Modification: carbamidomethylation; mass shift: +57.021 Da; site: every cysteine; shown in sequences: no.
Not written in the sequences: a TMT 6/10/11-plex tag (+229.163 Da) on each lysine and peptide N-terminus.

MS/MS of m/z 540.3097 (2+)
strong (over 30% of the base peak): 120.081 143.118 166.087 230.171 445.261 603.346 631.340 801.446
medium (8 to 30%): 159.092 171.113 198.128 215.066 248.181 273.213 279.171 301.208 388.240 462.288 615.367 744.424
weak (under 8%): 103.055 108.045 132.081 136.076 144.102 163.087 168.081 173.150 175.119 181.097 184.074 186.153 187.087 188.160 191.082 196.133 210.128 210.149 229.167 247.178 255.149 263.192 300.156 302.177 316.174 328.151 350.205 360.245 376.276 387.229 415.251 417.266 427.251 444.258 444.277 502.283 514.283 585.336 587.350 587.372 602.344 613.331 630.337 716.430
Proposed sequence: ASGWLGLF
Confidence in the match: almost certain, 99%
Modifications: only the fixed ones | Theoretical neutral mass: 1078.6014 Da | Precursor error: +3.2 ppm | Matched intensity: 76% | Neutral mass: 1078.605 Da
What each peak is: {"166.087": "y1 +F", "279.171": "y2 +L", "301.208": "b1 +A", "388.240": "b2 +S", "445.261": "b3 +G", "631.340": "b4 +W", "744.424": "b5 +L", "801.446": "b6 +G", "427.251": "b3-H2O", "613.331": "b4-H2O", "273.213": "a1", "360.245": "a2", "417.266": "a3", "603.346": "a4", "716.430": "a5", "143.118": "internal-LG-CO", "171.113": "internal-LG", "120.081": "immonium F", "159.092": "immonium W", "230.171": "cleaved tag"}

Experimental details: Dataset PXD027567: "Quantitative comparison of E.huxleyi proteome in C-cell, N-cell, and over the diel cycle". The origin of the sample is Emiliania huxleyi. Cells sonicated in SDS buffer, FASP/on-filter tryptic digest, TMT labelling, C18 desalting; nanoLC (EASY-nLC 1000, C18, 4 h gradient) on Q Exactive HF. The sample was digested using trypsin. MS instrument: Q Exactive HF | fragmentation: HCD.